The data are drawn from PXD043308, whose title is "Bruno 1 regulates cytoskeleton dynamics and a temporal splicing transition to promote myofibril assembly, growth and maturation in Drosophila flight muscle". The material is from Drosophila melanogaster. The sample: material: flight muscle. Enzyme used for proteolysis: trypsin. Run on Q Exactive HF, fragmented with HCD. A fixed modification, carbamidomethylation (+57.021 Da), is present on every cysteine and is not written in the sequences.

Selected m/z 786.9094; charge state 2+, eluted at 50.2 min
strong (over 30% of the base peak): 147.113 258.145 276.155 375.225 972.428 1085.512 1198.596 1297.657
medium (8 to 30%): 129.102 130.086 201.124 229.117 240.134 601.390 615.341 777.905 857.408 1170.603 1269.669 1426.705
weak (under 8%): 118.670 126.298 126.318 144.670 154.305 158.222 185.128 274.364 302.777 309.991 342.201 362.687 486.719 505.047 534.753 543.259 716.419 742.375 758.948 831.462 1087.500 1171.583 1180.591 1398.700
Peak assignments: 147.113 -> y1; 276.155 -> y2; 375.225 -> y3; 601.390 -> y5; 716.419 -> y6; 615.341 -> y10²⁺; 229.117 -> b2; 742.375 -> b6; 857.408 -> b7; 972.428 -> b8; 486.719 -> b8²⁺; 1085.512 -> b9; 543.259 -> b9²⁺; 1198.596 -> b10; 1297.657 -> b11; 1426.705 -> b12; 129.102 -> y1-H2O; 130.086 -> y1-NH3; 258.145 -> y2-H2O; 362.687 -> b6-H2O²⁺; 1180.591 -> b10-H2O; 201.124 -> a2; 1170.603 -> a10; 1269.669 -> a11; 777.905 -> p-H2O²⁺; 342.201 -> internal-DLI
Possible identities:
1. EVDRLEDDLIVEK (secure, 99%)
Mods: none
Error: -0.0 ppm
Matched intensity: 90%
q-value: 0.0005
Protein match: Tropomyosin-1, isoforms 33/34 (Tm1, P49455)
Species: Drosophila melanogaster
Observed mass: 1571.804 Da
Order not shown by the fragments: E1-V2, R4-E6